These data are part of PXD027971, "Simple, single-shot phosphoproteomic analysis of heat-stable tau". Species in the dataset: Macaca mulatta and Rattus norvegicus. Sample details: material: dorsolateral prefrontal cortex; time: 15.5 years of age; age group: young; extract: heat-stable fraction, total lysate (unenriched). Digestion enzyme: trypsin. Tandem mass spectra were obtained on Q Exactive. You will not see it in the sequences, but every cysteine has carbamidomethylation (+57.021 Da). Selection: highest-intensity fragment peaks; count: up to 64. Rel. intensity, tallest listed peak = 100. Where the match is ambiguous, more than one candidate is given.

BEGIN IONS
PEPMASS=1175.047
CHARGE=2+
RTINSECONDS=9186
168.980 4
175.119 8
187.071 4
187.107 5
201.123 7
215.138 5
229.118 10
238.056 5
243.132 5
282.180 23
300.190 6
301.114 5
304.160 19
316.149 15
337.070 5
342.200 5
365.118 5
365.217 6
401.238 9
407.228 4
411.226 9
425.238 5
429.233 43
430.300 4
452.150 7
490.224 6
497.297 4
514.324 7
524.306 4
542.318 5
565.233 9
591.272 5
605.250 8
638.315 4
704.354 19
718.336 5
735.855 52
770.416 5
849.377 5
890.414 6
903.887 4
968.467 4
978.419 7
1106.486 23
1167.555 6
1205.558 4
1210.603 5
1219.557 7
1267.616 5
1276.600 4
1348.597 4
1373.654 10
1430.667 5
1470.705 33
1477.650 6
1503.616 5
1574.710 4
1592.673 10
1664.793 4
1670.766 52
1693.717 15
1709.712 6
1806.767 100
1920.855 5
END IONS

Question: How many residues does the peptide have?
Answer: 21 amino acid residues.

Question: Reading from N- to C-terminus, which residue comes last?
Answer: Arginine (R).

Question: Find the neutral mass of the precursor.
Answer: Computed: 2348.079 Da. Method: (m/z − 1.00728) × 2.

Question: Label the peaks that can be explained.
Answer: 735.855 y14²⁺; 1470.705 y14; 282.180 b3-H3PO4; 1106.486 y10; 704.354 y6; 304.160 y2; 316.149 internal-VSE; 1373.654 y13; 411.226 b4-H3PO4; 175.119 y1; 890.414 y8; 365.217 internal-PPAV; 342.200 internal-VEI; 591.272 y5; 1205.558 y11; 524.306 b5-H3PO4; 1276.600 y12

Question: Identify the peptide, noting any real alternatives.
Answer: LS(ph)VEIPCPPAVSEADLATDER (good, 90%)

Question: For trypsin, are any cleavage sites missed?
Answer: The peptide contains none.

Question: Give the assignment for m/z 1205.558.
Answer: What appears at m/z 1205.558 is y11, namely the last 11 residues (VSEADLATDER), charge 1+.